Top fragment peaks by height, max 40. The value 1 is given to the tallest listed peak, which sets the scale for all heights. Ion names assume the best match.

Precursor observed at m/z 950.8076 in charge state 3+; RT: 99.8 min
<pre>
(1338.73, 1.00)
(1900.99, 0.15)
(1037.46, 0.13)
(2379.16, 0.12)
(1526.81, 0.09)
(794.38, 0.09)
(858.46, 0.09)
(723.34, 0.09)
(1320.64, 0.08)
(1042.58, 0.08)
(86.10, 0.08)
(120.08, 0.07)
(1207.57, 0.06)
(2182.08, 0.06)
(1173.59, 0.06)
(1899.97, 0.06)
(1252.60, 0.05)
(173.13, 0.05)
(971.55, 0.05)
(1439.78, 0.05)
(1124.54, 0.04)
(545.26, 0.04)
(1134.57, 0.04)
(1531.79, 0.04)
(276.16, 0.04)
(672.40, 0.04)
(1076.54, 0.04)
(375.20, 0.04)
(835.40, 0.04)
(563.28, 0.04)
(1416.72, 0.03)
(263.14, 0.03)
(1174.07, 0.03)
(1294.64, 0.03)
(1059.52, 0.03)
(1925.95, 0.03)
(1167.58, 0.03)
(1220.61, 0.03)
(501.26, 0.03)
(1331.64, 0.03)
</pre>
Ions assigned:
mz,ion
86.10,Imm-L/I
120.08,Imm-F
173.13,a2+
276.16,y2+
723.34,y6+
794.38,y7+
1037.46,y9+
1207.57,y11+
1416.72,y13-NH3+
2182.08,y20-CH4SO+
Putative peptide: SLFSAVEM[Oxidation]APRDPILGLNEAFNADTR
Confidence: 60%
Observed mass: 2849.401 Da

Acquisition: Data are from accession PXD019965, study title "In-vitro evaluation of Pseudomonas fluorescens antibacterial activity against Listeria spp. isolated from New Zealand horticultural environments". The sample analysed here came from Pseudomonas fluorescens. Recorded for this sample: material: cells; medium: BHI broth; time: 24 h growth; extract: whole-cell lysate, tryptic digest. Digested with trypsin. Data acquired on TripleTOF 6600.